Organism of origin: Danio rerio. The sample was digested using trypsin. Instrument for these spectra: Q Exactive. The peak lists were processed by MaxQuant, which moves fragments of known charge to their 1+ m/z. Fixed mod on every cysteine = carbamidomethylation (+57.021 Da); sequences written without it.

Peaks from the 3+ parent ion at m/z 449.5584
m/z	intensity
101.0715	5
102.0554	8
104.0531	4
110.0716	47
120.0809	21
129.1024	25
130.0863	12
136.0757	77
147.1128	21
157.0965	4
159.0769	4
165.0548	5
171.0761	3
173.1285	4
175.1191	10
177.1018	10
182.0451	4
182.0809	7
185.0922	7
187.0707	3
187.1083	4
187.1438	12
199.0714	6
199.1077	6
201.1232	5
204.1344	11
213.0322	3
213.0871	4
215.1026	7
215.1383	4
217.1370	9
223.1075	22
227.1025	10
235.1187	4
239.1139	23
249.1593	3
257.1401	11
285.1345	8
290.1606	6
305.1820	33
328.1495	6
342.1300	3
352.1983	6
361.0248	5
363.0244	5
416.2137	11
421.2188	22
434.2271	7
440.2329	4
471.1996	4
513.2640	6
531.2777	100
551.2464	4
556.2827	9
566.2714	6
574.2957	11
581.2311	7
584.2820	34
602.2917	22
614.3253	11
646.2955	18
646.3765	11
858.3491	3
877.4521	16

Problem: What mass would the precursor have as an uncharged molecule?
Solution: Neutral mass: 1345.653 Da; formula: (m/z − 1.00728) × 3.

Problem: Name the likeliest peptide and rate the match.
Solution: HTLSYVDPETGK
Confidence: almost certain
Other contenders: none

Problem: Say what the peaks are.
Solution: y1 at 147.1128, y2 at 204.1344, y3 at 305.1820, y4 at 434.2271, y5 at 531.2777, b2 at 239.1139, b3 at 352.1983, b5 at 602.2917, y1-H2O at 129.1024, y1-NH3 at 130.0863, y2-NH3 at 187.1083, y4-H2O at 416.2137, y5-H2O at 513.2640, y5-H2O++ at 257.1401, b4-H2O at 421.2188, b5-H2O at 584.2820, a5 at 574.2957, internal TG at 159.0769, internal LS-CO at 173.1285, internal DP-CO at 185.0922, internal TL-CO at 187.1438, internal PE-CO at 199.1077, internal LS at 201.1232, internal DP at 213.0871, internal VD at 215.1026, internal TL at 215.1383, internal PE at 227.1025, internal PET at 328.1495, internal DPE at 342.1300, imm. E at 102.0554, imm. H at 110.0716, imm. Y at 136.0757